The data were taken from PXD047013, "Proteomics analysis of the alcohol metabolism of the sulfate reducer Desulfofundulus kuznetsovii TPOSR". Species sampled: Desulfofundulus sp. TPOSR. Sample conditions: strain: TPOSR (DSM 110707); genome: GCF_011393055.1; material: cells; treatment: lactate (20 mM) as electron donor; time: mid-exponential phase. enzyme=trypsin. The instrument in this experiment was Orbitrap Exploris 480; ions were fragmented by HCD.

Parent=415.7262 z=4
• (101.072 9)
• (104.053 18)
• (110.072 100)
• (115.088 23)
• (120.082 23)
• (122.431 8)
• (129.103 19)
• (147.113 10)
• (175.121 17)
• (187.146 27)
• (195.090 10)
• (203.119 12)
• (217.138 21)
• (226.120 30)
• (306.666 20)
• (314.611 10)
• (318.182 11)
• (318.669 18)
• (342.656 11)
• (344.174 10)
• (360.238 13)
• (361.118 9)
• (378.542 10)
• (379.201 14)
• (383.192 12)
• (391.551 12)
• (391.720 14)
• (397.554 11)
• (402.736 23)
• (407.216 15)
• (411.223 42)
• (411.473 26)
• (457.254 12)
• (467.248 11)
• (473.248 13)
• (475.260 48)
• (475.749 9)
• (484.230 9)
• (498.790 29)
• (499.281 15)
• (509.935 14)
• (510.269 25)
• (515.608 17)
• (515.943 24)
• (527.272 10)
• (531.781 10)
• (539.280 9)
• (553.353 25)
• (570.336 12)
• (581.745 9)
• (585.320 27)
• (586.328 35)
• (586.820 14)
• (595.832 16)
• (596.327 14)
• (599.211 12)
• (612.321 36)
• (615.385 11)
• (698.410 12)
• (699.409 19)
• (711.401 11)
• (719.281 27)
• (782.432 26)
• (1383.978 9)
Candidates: {"PQMIGHTLAVHDGRK": "weak", "PQMIGHTIAVHDGRK": "weak"}
I/L variants: identical fragment masses.
Observed mass: 1658.876 Da
Explained peaks (first sequence): 147.113: y1; 360.238: y3; 475.260: y4; 612.321: y5; 306.666: y5(2+); 711.401: y6; 782.432: y7; 391.720: y7(2+); 498.790: y9(2+); 378.542: y10(3+); 595.832: y11(2+); 397.554: y11(3+); 226.120: b2; 527.272: b5; 383.192: b7(2+); 129.103: y1-H2O; 457.254: y4-H2O; 586.820: y11-H2O(2+); 411.223: precursor-H2O(4+); 411.473: precursor-NH3(4+); 195.090: internal GH; 101.072: imm Q; 104.053: imm M; 110.072: imm H